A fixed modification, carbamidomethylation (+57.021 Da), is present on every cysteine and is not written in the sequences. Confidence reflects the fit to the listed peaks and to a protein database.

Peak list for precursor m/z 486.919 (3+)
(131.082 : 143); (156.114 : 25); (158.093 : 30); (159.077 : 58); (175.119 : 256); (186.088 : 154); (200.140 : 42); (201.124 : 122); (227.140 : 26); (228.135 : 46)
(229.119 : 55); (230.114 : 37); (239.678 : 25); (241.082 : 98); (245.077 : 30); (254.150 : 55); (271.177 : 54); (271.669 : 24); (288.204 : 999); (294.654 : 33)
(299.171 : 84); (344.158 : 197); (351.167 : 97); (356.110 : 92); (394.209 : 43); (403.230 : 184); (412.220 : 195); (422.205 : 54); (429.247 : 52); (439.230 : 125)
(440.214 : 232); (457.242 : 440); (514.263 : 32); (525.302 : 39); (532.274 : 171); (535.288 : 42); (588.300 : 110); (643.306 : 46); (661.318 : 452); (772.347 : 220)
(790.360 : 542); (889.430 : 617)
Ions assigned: y1+ 175.12, y2+ 288.20, y3+ 403.23, y4+ 532.27, y5+ 661.32, y6+ 790.36, y7+ 889.43, b2+ 159.08, b3+ 230.11, b4+ 344.16, b5+ 457.24, y1-NH3+ 158.09, y2-NH3+ 271.18, y4-H2O+ 514.26, y5-H2O+ 643.31, y6-H2O+ 772.35, b5-H2O+ 439.23, b5-NH3+ 440.21, a2+ 131.08, a5+ 429.25, int(AN) 186.09, int(NL-CO) 200.14, int(VE-CO) 201.12, int(NL) 228.14, int(VE) 229.12, int(ED) 245.08, int(ANL) 299.17
Peptide: SAANLIVEEEDLR (prob. 0.99)
Calculated monoisotopic mass: 1457.7362 Da
Residues the ladder does not order: S1-A2

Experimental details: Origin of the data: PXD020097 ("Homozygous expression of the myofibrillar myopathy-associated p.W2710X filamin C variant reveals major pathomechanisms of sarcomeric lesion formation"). The analysed material came from Mus musculus. Proteins were cut into peptides with trypsin. The instrument used was Q Exactive.